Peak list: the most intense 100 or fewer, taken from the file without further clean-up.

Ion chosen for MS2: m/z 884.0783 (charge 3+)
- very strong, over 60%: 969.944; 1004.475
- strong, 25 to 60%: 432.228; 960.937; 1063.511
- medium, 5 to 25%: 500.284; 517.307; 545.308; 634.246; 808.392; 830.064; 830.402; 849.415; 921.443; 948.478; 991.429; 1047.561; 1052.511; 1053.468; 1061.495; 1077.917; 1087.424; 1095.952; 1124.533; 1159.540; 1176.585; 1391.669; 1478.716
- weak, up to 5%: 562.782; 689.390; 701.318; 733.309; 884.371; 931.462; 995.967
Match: FGINIPS(ph)PEHSNTIDVC(cam)NTVDIK, probability 99%
Theoretical neutral mass: 2649.2146 Da; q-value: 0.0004; From protein: E3 ubiquitin-protein ligase MSL2 (MSL2, Q9HCI7); Position in protein: 205-227
Matched peaks: {"1004.475": "y18-H3PO4 2+", "1063.511": "y9", "432.228": "b4", "849.415": "y7", "1478.716": "y13", "921.443": "y16 2+", "1053.468": "y18 2+", "545.308": "b5", "1176.585": "y10", "808.392": "y14 2+", "1391.669": "y12", "948.478": "y8", "689.390": "y6", "931.462": "y8-NH3"}

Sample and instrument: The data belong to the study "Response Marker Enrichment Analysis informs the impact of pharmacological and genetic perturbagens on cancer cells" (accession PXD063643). Organism(s): Homo sapiens. Conditions of this sample: strain: HL-60; material: acute myeloid leukaemia cell line cells; health: acute myeloid leukaemia; treatment: cytarabine; dose: 2 µM; time: 2 h; extract: phosphopeptide enrichment (TiO2). The digest was prepared with trypsin. The experiment used Q Exactive as its mass spectrometer.